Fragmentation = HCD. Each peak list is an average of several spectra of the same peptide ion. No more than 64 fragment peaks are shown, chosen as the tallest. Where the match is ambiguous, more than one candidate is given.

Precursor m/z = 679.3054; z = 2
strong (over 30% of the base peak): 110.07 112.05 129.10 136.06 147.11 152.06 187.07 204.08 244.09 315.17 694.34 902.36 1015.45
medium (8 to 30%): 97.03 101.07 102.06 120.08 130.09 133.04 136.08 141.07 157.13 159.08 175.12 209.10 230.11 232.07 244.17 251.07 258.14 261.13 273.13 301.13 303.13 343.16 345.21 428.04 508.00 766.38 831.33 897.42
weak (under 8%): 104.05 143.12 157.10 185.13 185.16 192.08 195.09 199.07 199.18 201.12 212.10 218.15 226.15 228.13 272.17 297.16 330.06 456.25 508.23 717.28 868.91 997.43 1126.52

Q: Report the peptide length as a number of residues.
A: It has 12 residues.

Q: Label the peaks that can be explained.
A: 147.11 y1 +K, 244.17 y2 +P, 345.21 y3 +T, 717.28 y5 +Y[Phospho]E, 831.33 y6 +N, 902.36 y7 +A, 1015.45 y8 +L, 508.23 y8^2, 187.07 b2 +DA, 244.09 b3 +G, 343.16 b4 +V, 456.25 b5 +L, 129.10 y1-H2O, 130.09 y1-NH3, 226.15 y2-H2O, 997.43 y8-H2O, 159.08 a2, 315.17 a4, 228.13 int. AGV, 102.06 imm. E, 136.08 imm. Y

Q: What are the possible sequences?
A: DAGVLANY[Phospho]ETPK
Assignment confidence: near certain, 99%
Lower-ranked matches: nothing close

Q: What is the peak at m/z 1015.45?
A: Ion: y8. m/z: 1015.45. Corresponds to the last 8 residues (LANYETPK), charge 1+.

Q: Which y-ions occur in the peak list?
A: y1, y2, y3, y5, y6, y7 and y8.

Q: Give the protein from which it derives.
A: Ribosomal RNA large subunit methyltransferase M (rlmM, P0ADR6), residues 133 to 144.